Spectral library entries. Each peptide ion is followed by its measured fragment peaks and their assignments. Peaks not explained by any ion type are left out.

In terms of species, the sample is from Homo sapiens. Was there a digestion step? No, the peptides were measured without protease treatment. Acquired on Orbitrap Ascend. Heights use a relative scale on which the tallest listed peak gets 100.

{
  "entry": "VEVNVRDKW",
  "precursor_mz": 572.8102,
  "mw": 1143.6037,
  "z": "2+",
  "moz": [159.092, 201.124, 205.098, 229.119, 333.193, 343.198, 563.799, 703.394, 812.422, 817.434, 916.499, 940.519, 1027.534, 1045.547],
  "y": [10, 50, 10, 36, 7, 6, 6, 12, 16, 71, 100, 21, 23, 40],
  "assignment": ["Imm-W", "a2", "y1", "b2", "y2", "y5-H2O++", "prec-H2O++", "y5", "b7", "y6", "y7", "b8", "y8-H2O", "y8"]
}
Certainty: confident

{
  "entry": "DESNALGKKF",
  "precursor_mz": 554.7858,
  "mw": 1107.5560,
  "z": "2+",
  "moz": [120.081, 166.086, 217.082, 245.077, 273.119, 294.181, 314.099, 314.219, 332.110, 422.276, 427.303, 479.297, 500.167, 517.190, 592.382, 630.277, 663.420, 777.465, 847.472, 864.497, 943.490, 975.526, 993.535, 1108.563],
  "y": [3, 2, 12, 8, 2, 5, 1, 3, 1, 1, 2, 5, 1, 5, 5, 1, 6, 4, 1, 23, 2, 5, 8, 100],
  "assignment": ["Imm-F", "y1", "a2", "b2", "internal SNA", "y2", "b3-H2O", "internal GKK", "b3", "y3", "internal LGKK", "y4", "b5-NH3", "b5", "y5", "b6", "y6", "y7", "y8-NH3", "y8", "b9", "y9-H2O", "y9", "prec"]
}
Certainty: confident

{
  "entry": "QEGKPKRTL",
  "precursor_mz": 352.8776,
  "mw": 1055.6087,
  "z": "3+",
  "moz": [132.102, 186.124, 233.150, 240.098, 241.082, 371.750, 389.251, 425.214, 463.266, 517.347, 597.370, 614.399, 799.516, 824.473, 908.499, 910.548, 925.522, 928.558],
  "y": [2, 13, 1, 4, 4, 2, 5, 5, 4, 15, 2, 100, 23, 10, 22, 30, 48, 8],
  "assignment": ["y1", "y3-H2O++", "y2", "b2-H2O", "b2-NH3", "y6++", "y3", "b4-H2O", "b8++", "y4", "y5-NH3", "y5", "y7", "b7", "b8-NH3", "y8-H2O", "b8", "y8"]
}
Certainty: confident